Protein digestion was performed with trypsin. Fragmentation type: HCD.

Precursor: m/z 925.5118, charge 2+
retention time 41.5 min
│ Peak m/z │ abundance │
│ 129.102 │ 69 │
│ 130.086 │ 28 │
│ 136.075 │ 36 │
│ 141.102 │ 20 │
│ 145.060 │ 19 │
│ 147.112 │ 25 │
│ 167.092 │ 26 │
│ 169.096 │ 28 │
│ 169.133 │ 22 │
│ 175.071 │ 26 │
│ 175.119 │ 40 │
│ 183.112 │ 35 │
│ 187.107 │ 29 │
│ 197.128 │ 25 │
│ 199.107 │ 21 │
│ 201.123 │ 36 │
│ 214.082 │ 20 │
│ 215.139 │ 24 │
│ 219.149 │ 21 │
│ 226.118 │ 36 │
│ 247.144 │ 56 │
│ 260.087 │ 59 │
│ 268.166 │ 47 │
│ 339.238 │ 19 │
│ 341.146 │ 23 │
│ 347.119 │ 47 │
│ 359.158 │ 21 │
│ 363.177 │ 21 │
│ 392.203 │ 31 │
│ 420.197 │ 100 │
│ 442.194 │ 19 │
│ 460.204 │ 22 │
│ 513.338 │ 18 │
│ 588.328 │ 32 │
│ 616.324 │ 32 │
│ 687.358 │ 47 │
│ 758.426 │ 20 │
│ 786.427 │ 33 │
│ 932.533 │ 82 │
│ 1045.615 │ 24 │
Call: LSSGDVFVIPAGH[+57.0215]PVAVK
Assignment confidence: 35%
Other contenders: something else 65%
Peak assignments:
internal-PAGH[+57.0215]	420.20
y9	932.53
y1-H2O	129.10
internal-SGD	260.09
internal-SSGD	347.12
internal-PVA	268.17
b2	201.12
internal-PAG	226.12
b2-H2O	183.11
y1-NH3	130.09
y1	147.11
y10	1045.62
b5	460.20
internal-SGDV	359.16
b5-H2O	442.19
y5	513.34